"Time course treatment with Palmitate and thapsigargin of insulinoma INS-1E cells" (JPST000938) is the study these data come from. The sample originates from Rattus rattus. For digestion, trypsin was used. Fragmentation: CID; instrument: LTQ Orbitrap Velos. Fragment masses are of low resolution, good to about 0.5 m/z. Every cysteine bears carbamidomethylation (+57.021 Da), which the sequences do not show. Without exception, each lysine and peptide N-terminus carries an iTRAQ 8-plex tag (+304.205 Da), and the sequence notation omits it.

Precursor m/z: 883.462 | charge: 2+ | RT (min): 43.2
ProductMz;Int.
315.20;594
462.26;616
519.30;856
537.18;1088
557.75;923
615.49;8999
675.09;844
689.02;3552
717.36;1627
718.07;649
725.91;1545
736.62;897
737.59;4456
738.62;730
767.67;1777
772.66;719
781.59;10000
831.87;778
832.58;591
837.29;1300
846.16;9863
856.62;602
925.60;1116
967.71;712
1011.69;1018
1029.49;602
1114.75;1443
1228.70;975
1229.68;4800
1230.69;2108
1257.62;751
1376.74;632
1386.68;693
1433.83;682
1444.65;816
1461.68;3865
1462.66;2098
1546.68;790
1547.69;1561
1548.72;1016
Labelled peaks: y5 = 537.18, y9 = 1029.49, b1 = 737.59, b4 = 1114.75, b5 = 1229.68, b5(2+) = 615.49, b6 = 1376.74, b6(2+) = 689.02, b7 = 1433.83, b7(2+) = 717.36, b9(2+) = 846.16, y3-H2O = 315.20, y5-H2O = 519.30, b3-H2O = 967.71, a2 = 856.62, y7 or b8(2+) = 781.59, b1 13C = 738.62, b5 13C = 1230.69
Likeliest peptide: KFTEDFGQEG
Confidence in the match: very strong
Modified residues: only the fixed ones; Monoisotopic mass: 1764.9144 Da; Protein: Vacuolar protein sorting 4 homolog B (Vps4b, A0ABK0L781); Location: 452-461; Neutral mass: 1764.909 Da